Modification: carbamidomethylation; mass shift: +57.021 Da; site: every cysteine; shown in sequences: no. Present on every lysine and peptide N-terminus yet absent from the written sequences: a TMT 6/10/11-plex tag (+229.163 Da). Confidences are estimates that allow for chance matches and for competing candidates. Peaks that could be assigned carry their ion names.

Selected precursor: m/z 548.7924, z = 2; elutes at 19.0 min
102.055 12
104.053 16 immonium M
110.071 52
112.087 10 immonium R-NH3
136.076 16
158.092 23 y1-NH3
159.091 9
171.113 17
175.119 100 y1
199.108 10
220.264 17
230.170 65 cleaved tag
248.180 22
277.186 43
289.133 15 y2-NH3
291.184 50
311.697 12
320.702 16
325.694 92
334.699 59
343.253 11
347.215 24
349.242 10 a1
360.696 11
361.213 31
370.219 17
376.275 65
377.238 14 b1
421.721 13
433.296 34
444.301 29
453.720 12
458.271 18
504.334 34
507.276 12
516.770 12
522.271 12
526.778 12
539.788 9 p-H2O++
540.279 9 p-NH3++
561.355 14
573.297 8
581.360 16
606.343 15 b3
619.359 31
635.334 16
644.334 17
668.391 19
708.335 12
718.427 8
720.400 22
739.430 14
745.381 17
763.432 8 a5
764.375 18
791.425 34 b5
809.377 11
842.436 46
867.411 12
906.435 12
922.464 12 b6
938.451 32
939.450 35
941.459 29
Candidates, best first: {"FTQNAMR": "99%"}
Calculated mass: 1095.5698 Da; Intensity explained: 23%; Bonds covered: 4 of 6; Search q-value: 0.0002; Source protein: ATP-dependent Clp protease ATP-binding subunit ClpX (clpX, A0A6P1ZF81); Organism: Oceanidesulfovibrio marinus; Order not fixed by the main ion series: T2-Q3, N4-A5
Another precursor seems to contribute: LTHSAPTADLSM[Oxidation]R, charge 3, m/z 548.96; its peaks: 444.301 is b2, 522.271 is y4, 581.360 is b3, 668.391 is b4, 708.335 is y6, 739.430 is b5, 809.377 is y7, 906.435 is y8

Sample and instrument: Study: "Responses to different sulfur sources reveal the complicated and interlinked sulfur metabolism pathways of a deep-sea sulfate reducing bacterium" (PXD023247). The material is from Oceanidesulfovibrio marinus. Recorded for this sample: run type: fraction series; strain: CS1; material: cells. Proteins were proteolysed with trypsin. MS2 spectra: HCD, acquired on Q Exactive Plus.